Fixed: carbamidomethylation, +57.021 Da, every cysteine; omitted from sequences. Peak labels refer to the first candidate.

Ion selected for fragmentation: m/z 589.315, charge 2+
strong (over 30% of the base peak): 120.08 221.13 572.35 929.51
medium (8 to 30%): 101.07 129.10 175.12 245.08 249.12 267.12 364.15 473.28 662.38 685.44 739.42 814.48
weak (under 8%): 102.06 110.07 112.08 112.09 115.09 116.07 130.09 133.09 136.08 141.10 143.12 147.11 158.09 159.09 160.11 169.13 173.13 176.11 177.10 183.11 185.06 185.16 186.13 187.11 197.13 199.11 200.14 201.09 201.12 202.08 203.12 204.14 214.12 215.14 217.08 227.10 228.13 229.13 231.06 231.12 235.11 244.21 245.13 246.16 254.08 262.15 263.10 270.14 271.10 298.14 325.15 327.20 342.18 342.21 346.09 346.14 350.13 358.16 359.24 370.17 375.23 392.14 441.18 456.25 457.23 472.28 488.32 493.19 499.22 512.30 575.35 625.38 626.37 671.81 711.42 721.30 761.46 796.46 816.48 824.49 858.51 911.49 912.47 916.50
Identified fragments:
E immonium: 102.06
R-NH3 immonium: 112.09
F immonium: 120.08
y1-NH3: 158.09
y1: 175.12
int VN-CO: 186.13
int NI-CO: 200.14
int VN: 214.12
int DE-CO: 217.08
a2: 221.13
int NI: 228.13
y2-NH3: 229.13
int FD-CO: 235.11
int DE: 245.08
y2: 246.16
b2: 249.12
int FD: 263.10
int IVN: 327.20
y3-NH3: 342.21
b3-H2O: 346.14
int DEI: 358.16
y3: 359.24
b3: 364.15
int FDE: 392.14
y4-NH3: 456.25
int DEIV: 457.23
y4: 473.28
b4: 493.19
y5: 572.35
y6: 685.44
y7-H2O: 796.46
y7: 814.48
y8-NH3: 912.47
y8: 929.51
Proposed peptide: TFDEIVNIAR (confident)
Formula: C52H84N14O17
Calculated monoisotopic mass: 1176.6139 Da
Share of listed intensity explained: 63%
Protein: Large ribosomal subunit protein uL11 (RPL12, P30050)
Location: 105-114
Species: Homo sapiens

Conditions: The sample material stems from Homo sapiens. Recorded for this sample: material: primary macrophages; treatment: uninfected; time: 6 h; extract: phosphopeptide enrichment (iron affinity); method: Q Exactive positive DDA top10 HCD, 110 min gradient. The method of fragmentation was HCD.